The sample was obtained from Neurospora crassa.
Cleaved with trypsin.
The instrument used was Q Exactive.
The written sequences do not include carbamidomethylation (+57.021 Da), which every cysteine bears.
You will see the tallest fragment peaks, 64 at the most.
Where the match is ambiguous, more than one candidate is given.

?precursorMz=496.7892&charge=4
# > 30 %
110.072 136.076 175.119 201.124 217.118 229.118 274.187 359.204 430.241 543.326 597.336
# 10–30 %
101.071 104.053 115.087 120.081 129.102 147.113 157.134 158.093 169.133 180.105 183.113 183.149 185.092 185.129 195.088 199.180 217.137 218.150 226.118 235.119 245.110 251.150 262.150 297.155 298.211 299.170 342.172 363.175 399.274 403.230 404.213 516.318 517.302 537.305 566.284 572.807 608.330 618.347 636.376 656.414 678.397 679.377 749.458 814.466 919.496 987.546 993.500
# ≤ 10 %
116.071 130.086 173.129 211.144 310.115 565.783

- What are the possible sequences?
  IDLSKPHQPQALLLAPSR (secure, 99%)

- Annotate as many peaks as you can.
  175.119 -> y(1); 262.150 -> y(2); 359.204 -> y(3); 180.105 -> y(3)²⁺; 430.241 -> y(4); 543.326 -> y(5); 656.414 -> y(6); 229.118 -> b(2); 919.496 -> b(8); 572.807 -> b(10)²⁺; 608.330 -> b(11)²⁺; 158.093 -> y(1)-NH3; 342.172 -> y(3)-NH3; 636.376 -> b(6)-H2O; 201.124 -> a(2); 157.134 -> internal-AL-CO; 185.092 -> internal-PS; 185.129 -> internal-AL; 226.118 -> internal-QP; 235.119 -> internal-PH; 297.155 -> internal-PQA; 298.211 -> internal-ALL; 363.175 -> internal-PHQ; 101.071 -> imm(Q); 110.072 -> imm(H)